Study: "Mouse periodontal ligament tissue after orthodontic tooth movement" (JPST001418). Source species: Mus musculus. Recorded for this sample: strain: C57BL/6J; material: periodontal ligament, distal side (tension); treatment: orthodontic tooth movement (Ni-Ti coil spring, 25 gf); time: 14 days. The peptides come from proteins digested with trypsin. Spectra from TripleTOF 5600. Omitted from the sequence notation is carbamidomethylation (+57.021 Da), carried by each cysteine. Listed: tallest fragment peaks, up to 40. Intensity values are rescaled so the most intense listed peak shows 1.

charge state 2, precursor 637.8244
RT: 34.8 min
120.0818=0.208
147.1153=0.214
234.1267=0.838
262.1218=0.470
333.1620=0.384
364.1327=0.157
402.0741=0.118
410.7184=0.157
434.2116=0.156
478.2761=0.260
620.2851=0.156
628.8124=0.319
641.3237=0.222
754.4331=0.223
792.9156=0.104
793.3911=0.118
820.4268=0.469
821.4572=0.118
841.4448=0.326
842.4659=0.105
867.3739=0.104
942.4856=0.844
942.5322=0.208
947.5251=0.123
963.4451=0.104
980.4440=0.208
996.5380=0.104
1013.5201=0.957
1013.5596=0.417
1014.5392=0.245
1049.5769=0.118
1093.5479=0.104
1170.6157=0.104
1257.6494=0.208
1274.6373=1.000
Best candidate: NFATSLYSMIK
Confidence: 99%
Modified residues: none; Molecular formula: C58H91N13O17S; Monoisotopic mass: 1273.6377 Da; Matched intensity: 56%; Protein match: Annexin A5 (Anxa5, P48036); Position in protein: 289-299; Observed mass: 1273.634 Da
Ion assignments: y9 1013.5201; y8 942.4856; a2 234.1267; b2 262.1218; b3 333.1620; y7 841.4448; prec-H2O++ 628.8124; y4 478.2761; y6 754.4331; y5 641.3237; y1 147.1153; imm F 120.0818; b4 434.2116; b8-NH3 867.3739; y9-NH3 996.5380